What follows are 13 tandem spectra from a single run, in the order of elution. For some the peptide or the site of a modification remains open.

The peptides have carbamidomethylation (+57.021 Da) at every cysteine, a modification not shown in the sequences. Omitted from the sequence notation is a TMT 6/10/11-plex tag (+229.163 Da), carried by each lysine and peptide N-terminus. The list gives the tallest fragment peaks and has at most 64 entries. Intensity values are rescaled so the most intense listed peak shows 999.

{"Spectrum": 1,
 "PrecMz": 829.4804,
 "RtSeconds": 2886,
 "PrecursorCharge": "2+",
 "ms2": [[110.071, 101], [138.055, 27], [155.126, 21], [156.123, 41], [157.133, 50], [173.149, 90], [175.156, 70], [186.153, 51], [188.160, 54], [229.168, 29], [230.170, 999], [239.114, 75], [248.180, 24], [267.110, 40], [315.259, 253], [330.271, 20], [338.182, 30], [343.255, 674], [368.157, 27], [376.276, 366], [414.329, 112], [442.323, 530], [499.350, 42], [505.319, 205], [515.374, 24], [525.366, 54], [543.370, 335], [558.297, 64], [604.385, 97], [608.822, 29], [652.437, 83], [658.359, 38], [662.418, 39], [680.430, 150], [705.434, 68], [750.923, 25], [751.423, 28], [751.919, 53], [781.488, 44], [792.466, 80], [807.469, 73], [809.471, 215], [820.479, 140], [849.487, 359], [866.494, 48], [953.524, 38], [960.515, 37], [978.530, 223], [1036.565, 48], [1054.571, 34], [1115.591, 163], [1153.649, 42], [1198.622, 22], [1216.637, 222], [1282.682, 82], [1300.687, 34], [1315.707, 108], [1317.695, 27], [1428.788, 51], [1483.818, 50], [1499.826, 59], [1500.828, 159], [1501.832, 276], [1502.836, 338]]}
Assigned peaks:
376.276  y1 +K
505.319  y2 +E
604.385  y3 +V
705.434  y4 +T
792.466  y5 +S
849.487  y6 +G
978.530  y7 +E
1115.591  y8 +H
558.297  y8^2
1216.637  y9 +T
608.822  y9^2
1315.707  y10 +V
658.359  y10^2
343.255  b1 +L
442.323  b2 +V
543.370  b3 +T
680.430  b4 +H
809.471  b5 +E
866.494  b6 +G
953.524  b7 +S
1054.571  b8 +T
1153.649  b9 +V
1282.682  b10 +E
960.515  y7-H2O
1198.622  y9-H2O
662.418  b4-H2O
1036.565  b8-H2O
315.259  a1
414.329  a2
515.374  a3
652.437  a4
820.479  prec-H2O^2
239.114  int(TH)
267.110  int(HE)
338.182  int(VTH)
368.157  int(THE)
110.071  H immonium
230.170  intact tag
ID: LVTHEGSTVEK (prob. 99%)
Mods: only the fixed ones; Elemental formula: C67[13C]8H126N16[15N]2O23; Calculated monoisotopic mass: 1656.9452 Da; Explained intensity: 78%; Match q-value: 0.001; Precursor neutral mass: 1656.946 Da

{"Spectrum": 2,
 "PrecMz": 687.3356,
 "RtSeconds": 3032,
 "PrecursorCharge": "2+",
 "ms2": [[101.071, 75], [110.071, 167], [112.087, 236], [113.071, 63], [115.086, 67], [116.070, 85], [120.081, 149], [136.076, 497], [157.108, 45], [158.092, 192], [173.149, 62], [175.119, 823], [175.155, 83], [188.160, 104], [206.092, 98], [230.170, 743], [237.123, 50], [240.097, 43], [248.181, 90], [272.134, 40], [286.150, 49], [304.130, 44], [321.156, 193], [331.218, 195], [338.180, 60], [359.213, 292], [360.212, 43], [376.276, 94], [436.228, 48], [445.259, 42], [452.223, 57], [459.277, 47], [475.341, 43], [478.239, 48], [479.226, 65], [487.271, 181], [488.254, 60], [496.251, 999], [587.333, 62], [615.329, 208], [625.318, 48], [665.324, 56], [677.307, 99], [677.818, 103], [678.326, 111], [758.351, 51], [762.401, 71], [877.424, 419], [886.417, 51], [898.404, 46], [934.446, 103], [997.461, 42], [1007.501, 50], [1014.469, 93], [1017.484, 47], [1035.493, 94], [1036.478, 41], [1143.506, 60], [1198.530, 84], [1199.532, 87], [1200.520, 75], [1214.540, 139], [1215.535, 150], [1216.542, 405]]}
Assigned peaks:
175.119  y1 +R
338.180  y2 +Y
496.251  y4 +GT
1014.469  y8
359.213  b1 +E
488.254  b2 +E
877.424  b5 +QFN
934.446  b6 +G
1035.493  b7 +T
157.108  y1-H2O
158.092  y1-NH3
321.156  y2-NH3
478.239  y4-H2O
479.226  y4-NH3
1017.484  b7-H2O
331.218  a1
1007.501  a7
678.326  prec-NH3^2
101.071  Q immonium
112.087  R-NH3 immonium
120.081  F immonium
136.076  Y immonium
230.170  intact tag
ID: EEQFNGTYR as its M+1 isotope (prob. 55%); alternatively EEQFN(deam)GTYR (prob. 35%)
Precursor neutral mass: 1372.657 Da (M+1 peak)

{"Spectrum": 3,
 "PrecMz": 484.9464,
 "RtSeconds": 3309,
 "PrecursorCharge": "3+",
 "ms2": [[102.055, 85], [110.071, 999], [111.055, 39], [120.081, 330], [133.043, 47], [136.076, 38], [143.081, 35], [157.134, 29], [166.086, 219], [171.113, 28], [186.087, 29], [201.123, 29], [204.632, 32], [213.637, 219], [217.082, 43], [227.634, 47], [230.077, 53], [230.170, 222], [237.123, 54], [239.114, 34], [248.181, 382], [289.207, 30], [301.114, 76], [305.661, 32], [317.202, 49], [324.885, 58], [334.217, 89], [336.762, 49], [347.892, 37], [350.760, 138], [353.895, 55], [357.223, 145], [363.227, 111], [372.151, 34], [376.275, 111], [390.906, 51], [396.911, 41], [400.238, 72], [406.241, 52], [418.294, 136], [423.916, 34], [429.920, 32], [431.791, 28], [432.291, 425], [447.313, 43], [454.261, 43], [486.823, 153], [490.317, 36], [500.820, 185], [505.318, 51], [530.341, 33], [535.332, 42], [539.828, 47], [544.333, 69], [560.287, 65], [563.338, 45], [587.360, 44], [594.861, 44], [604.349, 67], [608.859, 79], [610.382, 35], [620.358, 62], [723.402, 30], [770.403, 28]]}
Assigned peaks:
166.086  y1 +F
237.123  y2 +A
350.760  b2^2 +KL
432.291  b3^2 +Y
500.820  b4^2 +H
544.333  b5^2 +S
608.859  b6^2 +E
535.332  b5-H2O^2
217.082  int(SE)
102.055  E immonium
110.071  H immonium
120.081  F immonium
136.076  Y immonium
230.170  intact tag
ID: KLYHSEAF (prob. 98%)
Mods: only the fixed ones; Elemental formula: C63[13C]8H107N13[15N]2O17; Calculated monoisotopic mass: 1451.8178 Da; Explained intensity: 48%; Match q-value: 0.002; Precursor neutral mass: 1451.817 Da

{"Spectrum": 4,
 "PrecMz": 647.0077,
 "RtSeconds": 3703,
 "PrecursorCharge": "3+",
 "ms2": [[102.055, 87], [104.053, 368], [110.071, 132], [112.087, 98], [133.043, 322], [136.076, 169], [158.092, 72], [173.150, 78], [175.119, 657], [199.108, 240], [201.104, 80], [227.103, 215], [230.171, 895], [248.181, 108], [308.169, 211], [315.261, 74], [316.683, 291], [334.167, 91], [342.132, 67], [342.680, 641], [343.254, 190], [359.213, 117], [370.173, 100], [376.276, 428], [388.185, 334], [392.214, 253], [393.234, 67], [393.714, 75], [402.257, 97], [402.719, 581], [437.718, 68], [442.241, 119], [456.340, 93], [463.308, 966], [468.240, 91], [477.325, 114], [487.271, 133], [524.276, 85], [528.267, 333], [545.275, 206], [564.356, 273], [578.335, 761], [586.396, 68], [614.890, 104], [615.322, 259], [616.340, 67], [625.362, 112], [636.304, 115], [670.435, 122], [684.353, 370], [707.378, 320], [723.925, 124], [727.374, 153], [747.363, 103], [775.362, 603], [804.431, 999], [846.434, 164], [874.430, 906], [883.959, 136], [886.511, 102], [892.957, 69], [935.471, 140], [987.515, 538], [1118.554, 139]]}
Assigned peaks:
376.276  y1 +K
463.308  y2 +S
578.335  y3 +N(deam)
707.378  y4 +E
804.431  y5 +P
402.719  y5^2
359.213  b1 +E
487.271  b2 +Q
775.362  b4 +QC
874.430  b5 +V
987.515  b6 +I
393.714  y5-H2O^2
747.363  a4
846.434  a5
199.108  int(PE-CO)
227.103  int(PE)
342.132  int(PEN(deam))
102.055  E immonium
104.053  M immonium
133.043  C(cam) immonium
230.171  intact tag
ID: EQQCVIM(ox)PEN(deam)SK as its M+1 isotope (prob. 90%)
Mods: oxidation on M7 and deamidation on N10; Elemental formula: C75[13C]8H138N18[15N]2O28S2; Calculated monoisotopic mass: 1936.9640 Da; Explained intensity: 55%; Precursor neutral mass: 1938.001 Da (M+1 peak)

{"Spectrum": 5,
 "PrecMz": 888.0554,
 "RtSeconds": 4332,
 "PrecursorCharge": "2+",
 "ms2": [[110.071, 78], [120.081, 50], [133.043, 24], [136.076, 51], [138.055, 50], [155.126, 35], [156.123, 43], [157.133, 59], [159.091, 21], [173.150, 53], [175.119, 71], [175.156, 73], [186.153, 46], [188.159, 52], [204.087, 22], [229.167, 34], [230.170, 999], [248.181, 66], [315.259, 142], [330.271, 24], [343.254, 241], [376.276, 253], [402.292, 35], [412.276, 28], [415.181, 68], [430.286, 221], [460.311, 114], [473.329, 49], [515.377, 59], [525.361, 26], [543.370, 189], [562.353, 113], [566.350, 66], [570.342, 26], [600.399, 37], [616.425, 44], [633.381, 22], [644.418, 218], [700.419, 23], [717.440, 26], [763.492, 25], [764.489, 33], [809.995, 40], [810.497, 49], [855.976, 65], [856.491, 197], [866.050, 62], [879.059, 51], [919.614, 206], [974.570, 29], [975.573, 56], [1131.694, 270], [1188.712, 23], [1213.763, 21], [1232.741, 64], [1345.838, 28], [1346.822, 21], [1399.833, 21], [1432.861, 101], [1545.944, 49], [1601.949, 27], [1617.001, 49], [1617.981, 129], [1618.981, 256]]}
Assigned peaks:
376.276  y1 +K
562.353  y2 +W
919.614  y3 +K
1131.694  y5 +PD
566.350  y5^2
1232.741  y6 +T
1432.861  y8 +SL
343.254  b1 +L
430.286  b2 +S
543.370  b3 +L
644.418  b4 +T
856.491  b6 +PD
1213.763  b7 +K
1399.833  b8 +W
700.419  b8^2
412.276  b2-H2O
525.361  b3-H2O
315.259  a1
402.292  a2
515.377  a3
616.425  a4
570.342  int(PDK)
159.091  W immonium
230.170  intact tag
ID: LSLTPDKWK (prob. 99%)
Mods: only the fixed ones; Elemental formula: C75[13C]12H142N15[15N]3O20; Calculated monoisotopic mass: 1774.0961 Da; Explained intensity: 63%; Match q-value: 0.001; Precursor neutral mass: 1774.096 Da

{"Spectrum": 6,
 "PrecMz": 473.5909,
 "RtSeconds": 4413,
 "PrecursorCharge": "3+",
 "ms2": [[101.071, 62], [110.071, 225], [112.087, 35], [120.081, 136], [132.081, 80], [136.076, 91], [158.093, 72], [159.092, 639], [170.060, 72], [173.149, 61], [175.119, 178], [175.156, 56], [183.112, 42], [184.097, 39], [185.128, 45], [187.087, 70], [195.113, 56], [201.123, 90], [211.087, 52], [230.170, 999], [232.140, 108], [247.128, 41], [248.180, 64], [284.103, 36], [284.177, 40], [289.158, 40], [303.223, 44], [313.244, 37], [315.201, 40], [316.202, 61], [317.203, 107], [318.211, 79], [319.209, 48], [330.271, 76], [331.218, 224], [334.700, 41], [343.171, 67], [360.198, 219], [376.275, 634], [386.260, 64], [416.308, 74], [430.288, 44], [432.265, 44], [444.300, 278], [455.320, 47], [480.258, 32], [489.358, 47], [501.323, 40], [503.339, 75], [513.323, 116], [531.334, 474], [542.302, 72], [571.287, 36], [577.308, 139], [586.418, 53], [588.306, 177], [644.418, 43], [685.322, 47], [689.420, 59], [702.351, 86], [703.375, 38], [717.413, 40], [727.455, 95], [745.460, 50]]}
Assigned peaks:
175.119  y1 +R
232.140  y2 +G
360.198  y3 +Q
588.306  y5 +N(deam)L
702.351  y6 +N
331.218  b1 +T
444.300  b2 +I
531.334  b3 +S
717.413  b4 +W
158.093  y1-NH3
343.171  y3-NH3
571.287  y5-NH3
685.322  y6-NH3
513.323  b3-H2O
303.223  a1
416.308  a2
503.339  a3
689.420  a4
183.112  int(IS-H2O)
201.123  int(IS)
101.071  Q immonium
112.087  R-NH3 immonium
159.092  W immonium
230.170  intact tag
ID: TISWNN(deam)LQGR (prob. 90%)
Mods: deamidation on N6; Elemental formula: C59[13C]4H100N17[15N]O19; Calculated monoisotopic mass: 1417.7517 Da; Explained intensity: 58%; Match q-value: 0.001; Precursor neutral mass: 1417.751 Da

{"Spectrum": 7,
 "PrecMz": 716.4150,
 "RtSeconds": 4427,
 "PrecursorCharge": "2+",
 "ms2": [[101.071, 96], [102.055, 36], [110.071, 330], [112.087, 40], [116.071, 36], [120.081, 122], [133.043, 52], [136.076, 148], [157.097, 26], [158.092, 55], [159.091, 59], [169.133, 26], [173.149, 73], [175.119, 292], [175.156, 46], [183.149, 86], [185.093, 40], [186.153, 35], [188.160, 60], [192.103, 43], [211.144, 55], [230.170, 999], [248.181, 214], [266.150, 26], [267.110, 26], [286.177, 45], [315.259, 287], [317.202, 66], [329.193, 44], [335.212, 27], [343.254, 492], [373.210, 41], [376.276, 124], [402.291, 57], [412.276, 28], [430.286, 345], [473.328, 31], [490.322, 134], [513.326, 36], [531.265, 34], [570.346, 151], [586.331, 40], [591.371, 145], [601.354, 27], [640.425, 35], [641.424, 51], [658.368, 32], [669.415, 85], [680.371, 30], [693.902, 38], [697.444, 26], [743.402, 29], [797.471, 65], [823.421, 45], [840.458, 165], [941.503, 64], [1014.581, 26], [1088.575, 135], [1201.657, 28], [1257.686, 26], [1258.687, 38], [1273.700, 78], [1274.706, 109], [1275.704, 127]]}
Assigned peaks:
175.119  y1 +R
743.402  y7
840.458  y8 +P
941.503  y9 +T
1088.575  y10 +F
343.254  b1 +I
490.322  b2 +F
591.371  b3 +T
1014.581  b8
158.092  y1-NH3
315.259  a1
266.150  int(PPA)
102.055  E immonium
112.087  R-NH3 immonium
120.081  F immonium
230.170  intact tag
ID: IFTPPATGLER as its M+1 isotope (prob. 99%)
Mods: only the fixed ones; Elemental formula: C63[13C]4H108N15[15N]O18; Calculated monoisotopic mass: 1429.8132 Da; Explained intensity: 48%; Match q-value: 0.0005; Precursor neutral mass: 1430.815 Da (M+1 peak)

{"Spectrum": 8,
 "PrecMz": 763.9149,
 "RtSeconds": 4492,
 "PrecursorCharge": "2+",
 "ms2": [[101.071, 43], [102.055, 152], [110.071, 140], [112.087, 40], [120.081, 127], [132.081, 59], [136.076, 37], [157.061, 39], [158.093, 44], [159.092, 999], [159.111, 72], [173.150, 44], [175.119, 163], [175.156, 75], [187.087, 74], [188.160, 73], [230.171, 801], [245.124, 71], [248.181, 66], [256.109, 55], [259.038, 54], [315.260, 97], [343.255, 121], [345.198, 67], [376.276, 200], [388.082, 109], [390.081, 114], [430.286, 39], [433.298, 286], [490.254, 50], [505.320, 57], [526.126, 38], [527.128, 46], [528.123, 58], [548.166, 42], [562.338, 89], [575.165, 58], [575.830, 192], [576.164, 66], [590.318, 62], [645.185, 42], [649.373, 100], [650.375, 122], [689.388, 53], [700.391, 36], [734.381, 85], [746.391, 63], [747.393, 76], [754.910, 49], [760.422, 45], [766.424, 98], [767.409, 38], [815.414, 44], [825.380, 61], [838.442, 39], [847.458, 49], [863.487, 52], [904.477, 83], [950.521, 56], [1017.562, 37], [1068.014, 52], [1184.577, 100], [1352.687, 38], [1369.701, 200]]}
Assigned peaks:
175.119  y1 +R
767.409  y7
838.442  y8 +A
1184.577  y11 +SCV
343.255  b1 +L
430.286  b2 +S
590.318  b3 +C
689.388  b4 +V
760.422  b5 +A
847.458  b6 +S
904.477  b7 +G
1017.562  b8 +L
158.093  y1-NH3
245.124  y2-NH3
315.260  a1
754.910  prec-H2O^2
112.087  R-NH3 immonium
120.081  F immonium
230.171  intact tag
ID: LSCVASGLTFSR (prob. 75%)
Precursor neutral mass: 1525.815 Da

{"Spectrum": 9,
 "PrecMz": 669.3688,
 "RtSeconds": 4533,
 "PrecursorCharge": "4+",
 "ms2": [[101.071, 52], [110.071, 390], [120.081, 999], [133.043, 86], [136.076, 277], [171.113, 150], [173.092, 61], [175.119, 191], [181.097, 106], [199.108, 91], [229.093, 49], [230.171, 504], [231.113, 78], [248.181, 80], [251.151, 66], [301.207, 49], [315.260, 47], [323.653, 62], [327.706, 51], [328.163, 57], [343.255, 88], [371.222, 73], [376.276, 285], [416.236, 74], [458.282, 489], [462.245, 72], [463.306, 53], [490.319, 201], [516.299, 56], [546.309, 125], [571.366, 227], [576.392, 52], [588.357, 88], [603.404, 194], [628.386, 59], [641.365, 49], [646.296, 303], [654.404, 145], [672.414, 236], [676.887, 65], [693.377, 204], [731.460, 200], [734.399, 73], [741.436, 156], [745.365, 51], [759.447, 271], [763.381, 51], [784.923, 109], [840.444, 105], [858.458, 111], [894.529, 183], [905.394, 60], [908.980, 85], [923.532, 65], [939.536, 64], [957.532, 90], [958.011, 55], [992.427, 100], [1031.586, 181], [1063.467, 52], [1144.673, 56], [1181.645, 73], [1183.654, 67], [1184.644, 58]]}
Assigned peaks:
376.276  y1 +K
490.319  y2 +N
603.404  y3 +L
731.460  y4 +Q
894.529  y5 +Y
1031.586  y6 +H
516.299  y6^2
1144.673  y7 +L
641.365  y8^2 +H
676.887  y9^2 +A
734.399  y10^2 +D
784.923  y11^2 +T
858.458  y12^2 +F
908.980  y13^2 +T
343.255  b1 +L
458.282  b2 +D
571.366  b3 +I
672.414  b4 +T
759.447  b5 +S
654.404  b4-H2O
741.436  b5-H2O
939.536  b7-H2O
315.260  a1
171.113  int(PT-CO)
181.097  int(PT-H2O)
199.108  int(PT)
251.151  int(HL)
101.071  Q immonium
110.071  H immonium
120.081  F immonium
136.076  Y immonium
230.171  intact tag
ID: LDITSPTFTDAHLHYQLNK as its M+2 isotope (prob. 99%)
Mods: only the fixed ones; Elemental formula: C116[13C]8H192N28[15N]2O35; Calculated monoisotopic mass: 2671.4375 Da; Explained intensity: 70%; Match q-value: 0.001; Precursor neutral mass: 2673.446 Da (M+2 peak)

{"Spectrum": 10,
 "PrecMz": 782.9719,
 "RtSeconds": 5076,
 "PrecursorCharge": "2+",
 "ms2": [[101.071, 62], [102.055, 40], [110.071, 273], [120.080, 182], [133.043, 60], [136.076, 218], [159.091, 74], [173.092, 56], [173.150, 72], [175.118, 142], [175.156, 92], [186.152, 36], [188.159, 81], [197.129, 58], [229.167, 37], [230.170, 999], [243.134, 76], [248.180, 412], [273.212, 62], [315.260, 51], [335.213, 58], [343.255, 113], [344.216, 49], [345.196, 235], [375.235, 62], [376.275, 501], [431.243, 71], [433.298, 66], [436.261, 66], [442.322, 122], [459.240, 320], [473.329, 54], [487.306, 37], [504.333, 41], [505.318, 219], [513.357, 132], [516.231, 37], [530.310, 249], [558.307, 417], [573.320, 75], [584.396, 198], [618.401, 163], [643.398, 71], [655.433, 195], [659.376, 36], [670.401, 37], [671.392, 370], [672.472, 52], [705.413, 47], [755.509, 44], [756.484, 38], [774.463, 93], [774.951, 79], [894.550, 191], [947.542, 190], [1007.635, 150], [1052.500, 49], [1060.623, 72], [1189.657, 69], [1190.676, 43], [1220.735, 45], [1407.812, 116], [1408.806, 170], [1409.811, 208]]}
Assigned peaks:
376.275  y1 +K
505.318  y2 +E
618.401  y3 +L
894.550  y5 +LY
1007.635  y6 +I
1220.735  y8 +NV
345.196  b1 +N(deam)
459.240  b2 +N
558.307  b3 +V
671.392  b4 +I
947.542  b6 +LY
1060.623  b7 +L
1189.657  b8 +E
487.306  y2-H2O
431.243  a2
530.310  a3
643.398  a4
774.463  prec-NH3^2
243.134  int(LE)
102.055  E immonium
136.076  Y immonium
230.170  intact tag
ID: N(deam)NVILYLEK (prob. 95%)
Mods: deamidation on N1; Elemental formula: C67[13C]8H123N13[15N]2O20; Calculated monoisotopic mass: 1563.9278 Da; Explained intensity: 55%; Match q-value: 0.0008; Precursor neutral mass: 1563.929 Da

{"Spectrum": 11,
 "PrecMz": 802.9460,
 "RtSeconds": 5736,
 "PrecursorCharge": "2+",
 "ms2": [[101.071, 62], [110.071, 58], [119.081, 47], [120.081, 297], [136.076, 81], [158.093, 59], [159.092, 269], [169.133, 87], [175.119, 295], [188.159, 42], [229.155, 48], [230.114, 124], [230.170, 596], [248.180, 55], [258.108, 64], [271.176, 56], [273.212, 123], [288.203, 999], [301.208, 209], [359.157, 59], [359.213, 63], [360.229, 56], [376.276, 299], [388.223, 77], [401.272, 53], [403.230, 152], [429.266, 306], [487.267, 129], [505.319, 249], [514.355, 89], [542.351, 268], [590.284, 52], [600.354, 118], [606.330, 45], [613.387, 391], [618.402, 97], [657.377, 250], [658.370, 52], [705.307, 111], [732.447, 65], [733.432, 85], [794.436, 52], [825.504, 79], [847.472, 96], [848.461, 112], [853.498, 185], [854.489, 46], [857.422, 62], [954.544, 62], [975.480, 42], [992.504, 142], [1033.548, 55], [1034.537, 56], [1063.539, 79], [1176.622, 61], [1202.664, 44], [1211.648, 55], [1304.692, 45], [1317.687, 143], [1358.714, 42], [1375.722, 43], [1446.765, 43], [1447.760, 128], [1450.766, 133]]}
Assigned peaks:
175.119  y1 +R
288.203  y2 +L
403.230  y3 +N(deam)
992.504  y7
1202.664  b7
1317.687  b8 +N(deam)
158.093  y1-NH3
271.176  y2-NH3
794.436  prec-NH3^2
101.071  Q immonium
120.081  F immonium
159.092  W immonium
230.170  intact tag
ID: NRIFQWQN(deam)LR (prob. 40%); alternatively AVIIFANEDDIR (prob. 15%)
Precursor neutral mass: 1603.877 Da

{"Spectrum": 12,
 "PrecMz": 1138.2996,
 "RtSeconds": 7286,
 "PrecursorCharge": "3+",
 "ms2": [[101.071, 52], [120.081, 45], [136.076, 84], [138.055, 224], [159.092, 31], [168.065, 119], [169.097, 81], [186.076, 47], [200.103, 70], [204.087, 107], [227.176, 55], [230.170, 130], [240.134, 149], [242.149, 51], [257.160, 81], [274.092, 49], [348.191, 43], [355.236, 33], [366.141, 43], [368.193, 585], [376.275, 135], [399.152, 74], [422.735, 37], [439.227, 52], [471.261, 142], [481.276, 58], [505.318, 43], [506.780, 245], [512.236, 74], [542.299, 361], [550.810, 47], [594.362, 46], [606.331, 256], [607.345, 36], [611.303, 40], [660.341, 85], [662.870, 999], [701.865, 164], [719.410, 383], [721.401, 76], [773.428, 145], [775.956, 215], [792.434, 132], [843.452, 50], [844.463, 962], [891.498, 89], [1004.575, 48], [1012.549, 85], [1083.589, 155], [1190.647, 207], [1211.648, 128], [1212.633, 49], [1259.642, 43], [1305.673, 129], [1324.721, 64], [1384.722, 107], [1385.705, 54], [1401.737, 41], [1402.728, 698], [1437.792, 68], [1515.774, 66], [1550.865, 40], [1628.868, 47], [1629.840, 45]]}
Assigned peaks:
376.275  y1 +K
505.318  y2 +E
721.401  y4 +DT
792.434  y5 +A
891.498  y6 +V
1004.575  y7 +I
1190.647  y9 +GE
1305.673  y10 +N(deam)
1402.728  y11 +P
701.865  y11^2
660.341  b4
773.428  b5 +I
844.463  b6 +A
1012.549  b8 +PA
1083.589  b9 +A
1211.648  b10 +Q
1324.721  b11 +L
1384.722  y11-H2O
1385.705  y11-NH3
169.097  int(AP)
200.103  int(AQ)
227.176  int(LL)
240.134  int(APA)
242.149  int(QL)
348.191  int(IYA)
355.236  int(QLL)
368.193  int(PAAQ)
399.152  int(PN(deam)GE)
481.276  int(PAAQL)
512.236  int(PN(deam)GEI)
594.362  int(PAAQLL)
611.303  int(PN(deam)GEIV)
101.071  Q immonium
136.076  Y immonium
230.170  intact tag
ID: VESDIAPAAQLLIYAILPN(deam)GEIVADTEK (prob. 99%)
Mods: deamidation on N19; Elemental formula: C149[13C]8H256N32[15N]2O49; Calculated monoisotopic mass: 3411.8794 Da; Explained intensity: 56%; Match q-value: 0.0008; Precursor neutral mass: 3411.877 Da

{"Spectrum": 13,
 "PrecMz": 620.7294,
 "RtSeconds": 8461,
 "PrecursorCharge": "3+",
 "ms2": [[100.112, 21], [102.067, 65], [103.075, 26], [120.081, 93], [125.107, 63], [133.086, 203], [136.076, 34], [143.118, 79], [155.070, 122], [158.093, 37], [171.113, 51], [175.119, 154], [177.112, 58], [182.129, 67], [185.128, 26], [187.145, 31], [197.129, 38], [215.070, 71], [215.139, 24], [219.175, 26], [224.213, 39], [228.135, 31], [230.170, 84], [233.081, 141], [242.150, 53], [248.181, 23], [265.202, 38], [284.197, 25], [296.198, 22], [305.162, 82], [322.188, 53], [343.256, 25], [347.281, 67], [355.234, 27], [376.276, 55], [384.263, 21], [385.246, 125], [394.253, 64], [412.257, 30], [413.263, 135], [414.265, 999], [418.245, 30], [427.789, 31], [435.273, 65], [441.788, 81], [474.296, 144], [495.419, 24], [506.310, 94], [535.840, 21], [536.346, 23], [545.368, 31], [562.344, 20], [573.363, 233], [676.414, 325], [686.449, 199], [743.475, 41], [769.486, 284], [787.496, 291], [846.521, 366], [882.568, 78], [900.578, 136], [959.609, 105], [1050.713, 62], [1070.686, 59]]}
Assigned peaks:
175.119  y1 +R
322.188  y2 +F
435.273  y3 +L
506.310  y4 +A
676.414  y6 +GL
846.521  y8 +GL
959.609  y9 +L
343.256  b1 +L
474.296  b2 +M
573.363  b3 +V
686.449  b4 +L
787.496  b5 +T
900.578  b6 +L
1070.686  b8 +LG
158.093  y1-NH3
305.162  y2-NH3
418.245  y3-NH3
769.486  b5-H2O
882.568  b6-H2O
545.368  a3
143.118  int(LG-CO)
171.113  int(LG)
185.128  int(LA)
187.145  int(LT-CO)
197.129  int(LT-H2O)
215.139  int(LT)
228.135  int(GLG)
242.150  int(GLA)
284.197  int(LLG)
355.234  int(LGLA)
385.246  int(TLLG)
120.081  F immonium
230.170  intact tag
ID: LMVLTLLGLGLALFR as its M+1 isotope (prob. 99%)
Mods: only the fixed ones; Elemental formula: C86[13C]4H156N19[15N]O19S; Calculated monoisotopic mass: 1858.1681 Da; Explained intensity: 56%; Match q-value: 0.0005; Precursor neutral mass: 1859.166 Da (M+1 peak)

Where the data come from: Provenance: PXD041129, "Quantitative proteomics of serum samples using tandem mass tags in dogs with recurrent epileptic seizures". Biological source: Canis lupus. Recorded for this sample: material: serum. The peptides result from digestion with trypsin. Spectra were acquired on Q Exactive.